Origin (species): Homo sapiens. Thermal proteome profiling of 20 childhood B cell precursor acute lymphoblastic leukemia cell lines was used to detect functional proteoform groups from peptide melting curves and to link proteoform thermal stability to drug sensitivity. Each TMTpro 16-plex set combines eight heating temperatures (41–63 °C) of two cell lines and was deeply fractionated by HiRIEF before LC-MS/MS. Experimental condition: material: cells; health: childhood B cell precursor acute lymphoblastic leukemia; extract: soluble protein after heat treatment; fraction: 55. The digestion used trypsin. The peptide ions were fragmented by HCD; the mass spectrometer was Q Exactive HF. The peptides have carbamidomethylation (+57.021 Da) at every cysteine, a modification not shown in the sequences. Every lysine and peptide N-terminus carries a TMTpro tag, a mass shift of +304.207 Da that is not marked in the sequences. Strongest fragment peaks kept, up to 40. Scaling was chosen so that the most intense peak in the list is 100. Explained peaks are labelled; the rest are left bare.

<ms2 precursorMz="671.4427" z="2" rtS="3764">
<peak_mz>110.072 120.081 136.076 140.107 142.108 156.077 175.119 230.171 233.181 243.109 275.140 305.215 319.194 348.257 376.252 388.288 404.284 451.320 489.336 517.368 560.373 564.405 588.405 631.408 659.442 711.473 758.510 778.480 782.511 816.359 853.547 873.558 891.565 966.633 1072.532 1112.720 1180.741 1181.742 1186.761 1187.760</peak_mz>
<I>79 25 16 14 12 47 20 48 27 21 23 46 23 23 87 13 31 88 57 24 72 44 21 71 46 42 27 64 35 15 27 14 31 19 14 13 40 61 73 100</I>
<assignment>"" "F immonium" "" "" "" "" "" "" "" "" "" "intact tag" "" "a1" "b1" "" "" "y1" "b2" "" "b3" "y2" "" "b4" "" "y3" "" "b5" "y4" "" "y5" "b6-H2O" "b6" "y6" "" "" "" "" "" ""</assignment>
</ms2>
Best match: ALAAFLK
Probability correct: 0.99
Modifications: only the fixed ones
Calculated monoisotopic mass: 1340.8677 Da
Explained intensity: 48%
Bond coverage: 6 of 6
Protein: Small ribosomal subunit protein eS19 (RPS19, P39019)
Location: 17-23
Protein's organism: Homo sapiens
Measured neutral mass: 1340.871 Da